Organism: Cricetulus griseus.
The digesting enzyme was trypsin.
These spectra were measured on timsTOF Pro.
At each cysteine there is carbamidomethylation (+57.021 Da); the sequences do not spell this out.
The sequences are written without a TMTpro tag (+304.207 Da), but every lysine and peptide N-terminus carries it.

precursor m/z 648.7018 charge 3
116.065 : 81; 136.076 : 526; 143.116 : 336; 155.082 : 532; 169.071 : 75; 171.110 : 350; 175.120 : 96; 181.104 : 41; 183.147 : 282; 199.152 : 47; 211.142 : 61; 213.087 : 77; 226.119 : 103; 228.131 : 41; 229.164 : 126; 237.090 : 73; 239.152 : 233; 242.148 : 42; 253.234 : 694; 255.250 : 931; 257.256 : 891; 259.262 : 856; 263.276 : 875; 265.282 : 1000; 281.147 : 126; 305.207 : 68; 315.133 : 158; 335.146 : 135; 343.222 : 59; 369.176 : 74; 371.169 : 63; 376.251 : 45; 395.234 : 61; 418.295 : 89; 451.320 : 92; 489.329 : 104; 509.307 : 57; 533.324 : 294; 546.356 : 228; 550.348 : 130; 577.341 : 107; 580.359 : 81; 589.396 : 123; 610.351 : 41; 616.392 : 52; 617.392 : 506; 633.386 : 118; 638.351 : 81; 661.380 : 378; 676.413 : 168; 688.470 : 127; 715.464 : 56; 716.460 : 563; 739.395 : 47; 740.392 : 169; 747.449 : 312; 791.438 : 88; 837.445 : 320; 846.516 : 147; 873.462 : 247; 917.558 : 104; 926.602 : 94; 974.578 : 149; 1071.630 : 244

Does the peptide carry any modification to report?
No, nothing to report.

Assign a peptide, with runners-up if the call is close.
1. LDQPDPGAVAVAAIFR: 0.99

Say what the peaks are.
175.120,y1
577.341,y5
676.413,y6
747.449,y7
846.516,y8
917.558,y9
974.578,y10
1071.630,y11
418.295,b1
533.324,b2
661.380,b3
873.462,b5
633.386,a3

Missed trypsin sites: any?
No.

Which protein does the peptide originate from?
Triokinase/FMN cyclase (Tkfc, G3II70), residues 552 to 567 (shared; other genes: 1).